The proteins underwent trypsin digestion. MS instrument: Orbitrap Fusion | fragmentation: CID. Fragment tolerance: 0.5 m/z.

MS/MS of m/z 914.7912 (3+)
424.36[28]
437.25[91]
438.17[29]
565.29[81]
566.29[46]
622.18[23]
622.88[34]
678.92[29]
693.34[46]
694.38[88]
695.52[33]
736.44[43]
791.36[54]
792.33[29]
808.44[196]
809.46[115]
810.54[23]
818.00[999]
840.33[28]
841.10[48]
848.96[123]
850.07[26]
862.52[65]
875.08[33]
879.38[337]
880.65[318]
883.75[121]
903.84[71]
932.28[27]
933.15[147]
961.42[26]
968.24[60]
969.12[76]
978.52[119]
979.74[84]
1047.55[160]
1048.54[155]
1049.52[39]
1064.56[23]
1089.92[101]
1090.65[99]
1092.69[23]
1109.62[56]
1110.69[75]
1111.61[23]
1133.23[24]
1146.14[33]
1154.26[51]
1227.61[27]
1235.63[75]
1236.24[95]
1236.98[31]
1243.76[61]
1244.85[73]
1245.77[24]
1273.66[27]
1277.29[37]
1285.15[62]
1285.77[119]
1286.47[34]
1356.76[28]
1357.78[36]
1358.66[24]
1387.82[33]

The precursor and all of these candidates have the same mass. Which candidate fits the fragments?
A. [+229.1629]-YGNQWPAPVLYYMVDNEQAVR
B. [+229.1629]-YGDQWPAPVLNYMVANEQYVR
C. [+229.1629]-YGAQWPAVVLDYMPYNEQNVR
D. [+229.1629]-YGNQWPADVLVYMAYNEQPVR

Option B.

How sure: near certain, 99%
Interpreted peaks:
mz,ion
437.25,y3
438.17,y3 M+1
565.29,y4 or b3
678.92,b10 2+
693.34,b4
694.38,y5
695.52,y5 M+1
808.44,y6
809.46,y6 M+1
879.38,y7 or b5
883.75,y15 2+
978.52,y8
1047.55,b7
1089.92,y18 2+ or b17 2+
1109.62,y9
1243.76,b9
1356.76,b10